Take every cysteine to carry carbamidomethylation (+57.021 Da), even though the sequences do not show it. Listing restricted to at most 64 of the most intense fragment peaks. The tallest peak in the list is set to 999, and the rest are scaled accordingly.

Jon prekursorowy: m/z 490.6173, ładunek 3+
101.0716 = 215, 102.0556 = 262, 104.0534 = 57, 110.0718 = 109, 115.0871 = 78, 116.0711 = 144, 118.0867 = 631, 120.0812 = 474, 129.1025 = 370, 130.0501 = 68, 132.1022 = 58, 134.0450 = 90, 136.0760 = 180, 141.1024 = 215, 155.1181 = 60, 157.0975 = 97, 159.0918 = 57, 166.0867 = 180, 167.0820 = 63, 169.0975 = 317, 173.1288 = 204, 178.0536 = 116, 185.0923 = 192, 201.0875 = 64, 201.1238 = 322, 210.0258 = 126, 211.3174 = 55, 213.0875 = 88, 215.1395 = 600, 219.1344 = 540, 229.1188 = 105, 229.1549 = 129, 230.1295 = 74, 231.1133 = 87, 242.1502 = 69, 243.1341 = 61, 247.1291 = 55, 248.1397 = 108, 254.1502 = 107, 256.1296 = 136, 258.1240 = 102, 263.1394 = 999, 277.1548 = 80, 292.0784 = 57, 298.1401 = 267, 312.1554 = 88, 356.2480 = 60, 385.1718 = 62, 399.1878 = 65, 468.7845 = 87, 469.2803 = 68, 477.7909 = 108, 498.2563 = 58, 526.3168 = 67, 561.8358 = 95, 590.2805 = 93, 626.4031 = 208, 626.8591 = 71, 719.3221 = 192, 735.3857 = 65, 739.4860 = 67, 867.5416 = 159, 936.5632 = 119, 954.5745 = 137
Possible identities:
#1 KRLIDLQSPAETV: 99%
Modified residues: none | Bond coverage: 8 of 12
Marked peaks:
101.0716 Imm-Q
102.0556 Imm-E
118.0867 y1
201.1238 y2-H2O
219.1344 y2
256.1296 int SPA
298.1401 int PAE
385.1718 int SPAE
399.1878 int PAET
468.7845 b8-H2O++
469.2803 b8-NH3++
477.7909 b8++
498.2563 y5-H2O
526.3168 b9++
561.8358 b10++
626.4031 b5
739.4860 b6
867.5416 b7
936.5632 b8-H2O
954.5745 b8

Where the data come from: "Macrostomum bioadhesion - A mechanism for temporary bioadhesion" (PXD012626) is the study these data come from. The sample analysed here came from Macrostomum lignano. Recorded for this sample: strain: DV1; material: tail tissue; extract: deglycosylated. The digest was prepared with Lys-N. For these measurements the instrument was Q Exactive and fragmentation was done by HCD.